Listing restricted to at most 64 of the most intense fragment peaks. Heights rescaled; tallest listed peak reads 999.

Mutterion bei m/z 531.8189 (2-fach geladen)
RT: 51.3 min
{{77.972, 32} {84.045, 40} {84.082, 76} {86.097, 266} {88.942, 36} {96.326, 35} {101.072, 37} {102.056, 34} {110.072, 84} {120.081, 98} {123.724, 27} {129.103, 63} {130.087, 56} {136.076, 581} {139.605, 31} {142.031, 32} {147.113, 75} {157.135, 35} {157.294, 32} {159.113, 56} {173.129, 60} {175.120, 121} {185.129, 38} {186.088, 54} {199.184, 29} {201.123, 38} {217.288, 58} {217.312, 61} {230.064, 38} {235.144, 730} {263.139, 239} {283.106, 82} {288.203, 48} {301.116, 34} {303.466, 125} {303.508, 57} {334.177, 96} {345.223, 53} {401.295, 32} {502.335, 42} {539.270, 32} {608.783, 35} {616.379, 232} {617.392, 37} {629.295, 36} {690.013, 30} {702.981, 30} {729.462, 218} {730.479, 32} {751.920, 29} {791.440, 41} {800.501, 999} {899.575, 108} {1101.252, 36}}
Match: YVALNTLLR, probability 99%
Modified residues: none
Molecular formula: C49H83N13O13
Bond coverage: 7 of 8
Protein's organism: Drosophila melanogaster
Precursor neutral mass: 1061.623 Da
Residues the ladder does not order: T6-L7
What each peak is: 86.097 [immonium L/I]; 136.076 [immonium Y]; 157.135 [int. AL-CO]; 175.120 [y1]; 185.129 [int. AL]; 235.144 [a2]; 263.139 [b2]; 288.203 [y2]; 334.177 [b3]; 502.335 [y4]; 616.379 [y5]; 729.462 [y6]; 800.501 [y7]; 899.575 [y8]

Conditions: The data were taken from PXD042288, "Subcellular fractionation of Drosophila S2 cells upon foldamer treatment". Sample species: Drosophila melanogaster. The study examines how synthetic foldamers that mimic double-stranded DNA affect the chromatin-bound proteome, with a focus on interference with the origin recognition complex. Drosophila cells were grown with 10 µM foldamer or without foldamer for 48 h, then separated into subcellular fractions for proteomic comparison. Recorded for this sample: material: cultured cells; medium: Schneider's Drosophila medium; time: 48 h. The digestion used trypsin. Fragmentation was carried out by HCD, with Q Exactive HF as the instrument.